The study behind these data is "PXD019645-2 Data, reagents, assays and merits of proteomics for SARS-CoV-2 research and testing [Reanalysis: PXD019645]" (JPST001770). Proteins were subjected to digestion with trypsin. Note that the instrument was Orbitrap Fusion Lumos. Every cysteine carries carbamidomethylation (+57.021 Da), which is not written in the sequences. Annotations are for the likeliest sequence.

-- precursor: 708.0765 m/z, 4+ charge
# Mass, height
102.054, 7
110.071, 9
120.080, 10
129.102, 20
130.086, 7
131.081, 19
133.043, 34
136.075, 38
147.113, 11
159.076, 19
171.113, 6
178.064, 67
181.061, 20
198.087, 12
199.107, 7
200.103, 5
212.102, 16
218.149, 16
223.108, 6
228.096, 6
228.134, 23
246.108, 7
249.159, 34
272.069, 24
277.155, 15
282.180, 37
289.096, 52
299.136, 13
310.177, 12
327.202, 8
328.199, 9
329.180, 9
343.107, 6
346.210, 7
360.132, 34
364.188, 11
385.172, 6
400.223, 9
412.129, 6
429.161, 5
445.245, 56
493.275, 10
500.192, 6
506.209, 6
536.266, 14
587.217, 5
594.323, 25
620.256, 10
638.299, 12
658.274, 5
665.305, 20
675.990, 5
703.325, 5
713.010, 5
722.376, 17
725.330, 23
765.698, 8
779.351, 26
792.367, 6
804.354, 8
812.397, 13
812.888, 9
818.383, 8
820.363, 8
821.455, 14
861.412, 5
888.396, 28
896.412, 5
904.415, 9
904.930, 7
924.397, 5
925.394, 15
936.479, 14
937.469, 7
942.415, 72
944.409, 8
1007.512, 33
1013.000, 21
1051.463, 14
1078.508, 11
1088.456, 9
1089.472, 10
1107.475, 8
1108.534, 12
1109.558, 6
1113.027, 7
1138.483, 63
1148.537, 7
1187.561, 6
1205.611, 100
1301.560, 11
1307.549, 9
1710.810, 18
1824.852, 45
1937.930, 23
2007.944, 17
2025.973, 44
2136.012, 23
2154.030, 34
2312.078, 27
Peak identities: 147.113 y1, 218.149 y2, 346.210 y3, 493.275 y4, 594.323 y5, 722.376 y6, 821.455 y7, 936.479 y8, 1007.512 y9, 1205.611 y11, 812.397 y15^2, 1710.810 y16, 1824.852 y17, 1937.930 y18, 1013.000 y19^2, 2154.030 y20, 1113.027 y21^2, 2312.078 y22, 289.096 b2, 360.132 b3, 129.102 y1-18, 130.086 y1-17, 328.199 y3-18, 329.180 y3-17, 904.415 y17-17^2, 2007.944 y19-17, 2136.012 y20-18, 272.069 b2-17, 343.107 b3-17, 500.192 b5-18, 587.217 b6-18, 133.043 a1, 228.096 int(SAS-18), 246.108 int(SAS), 385.172 int(PTAD), 102.054 imm. E, 110.071 imm. H, 120.080 imm. F
Peptide: CQASASAESLNSHSGHPTADVQTFQAK
Reliability: firm
Runners-up: none
Modifications: only the fixed ones
Formula: C116H181N37O44S
Calculated monoisotopic mass: 2828.2784 Da
Explained intensity: 43%
Observed mass: 2828.277 Da
Residues the ladder does not order: C1-Q2, S4-A5, H13-H16, P17-T18